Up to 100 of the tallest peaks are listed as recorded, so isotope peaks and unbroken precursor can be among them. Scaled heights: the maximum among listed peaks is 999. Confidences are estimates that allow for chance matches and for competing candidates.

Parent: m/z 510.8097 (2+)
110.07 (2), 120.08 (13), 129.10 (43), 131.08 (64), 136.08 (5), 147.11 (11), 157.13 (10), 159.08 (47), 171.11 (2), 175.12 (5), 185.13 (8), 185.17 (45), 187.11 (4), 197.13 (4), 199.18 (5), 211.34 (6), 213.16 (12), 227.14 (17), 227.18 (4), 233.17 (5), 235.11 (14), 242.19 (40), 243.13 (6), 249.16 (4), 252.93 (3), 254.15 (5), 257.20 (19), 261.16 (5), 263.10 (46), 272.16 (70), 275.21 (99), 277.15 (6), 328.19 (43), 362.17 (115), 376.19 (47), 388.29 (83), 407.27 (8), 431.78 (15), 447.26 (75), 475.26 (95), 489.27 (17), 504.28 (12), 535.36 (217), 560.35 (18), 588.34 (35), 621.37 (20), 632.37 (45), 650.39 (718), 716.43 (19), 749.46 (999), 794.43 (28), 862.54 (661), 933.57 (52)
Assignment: SALVDFLKK [99%]
Modifications: none
Error: +3.2 ppm
Explained intensity: 91%
Bonds covered: 8 of 8
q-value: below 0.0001
Source protein: 46 kDa FK506-binding nuclear protein, putative (BN1205_073950, B6KBN3)
Location: 259-267
Observed mass: 1019.605 Da
Marked peaks:
mz,ion
749.46,y6
650.39,y5
862.54,y7
535.36,y4
362.17,internal VDF
275.21,y2
475.26,internal LVDF
388.29,y3
272.16,b3
131.08,a2
933.57,y8
159.08,b2
376.19,internal DFL
263.10,internal DF
185.17,internal LV-CO
129.10,y1-H2O
328.19,internal LVD
242.19,internal LK
257.20,y2-H2O
431.78,y7(2+)
235.11,internal DF-CO
120.08,imm. F
504.28,internal DFLK
213.16,internal LV
147.11,y1
157.13,internal AL-CO
185.13,internal AL
233.17,internal FL-CO
254.15,b3-H2O
261.16,internal FL

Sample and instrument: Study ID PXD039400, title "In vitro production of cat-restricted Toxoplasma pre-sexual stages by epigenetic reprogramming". Species listed for the study: Homo sapiens and Toxoplasma gondii RH. Sample conditions: strain: RH AP2XII-1 mAID / AP2XI-2 mAID; material: infected human foreskin fibroblast cells; genotype: AP2XII-1 and AP2XI-2 conditional double knockdown (auxin-inducible degron); treatment: indole-3-acetic acid (AP2 depletion); time: 48 h; medium: DMEM with 10% fetal bovine serum. The digestion used trypsin. The mass spectrometer used for acquisition was Q Exactive HF.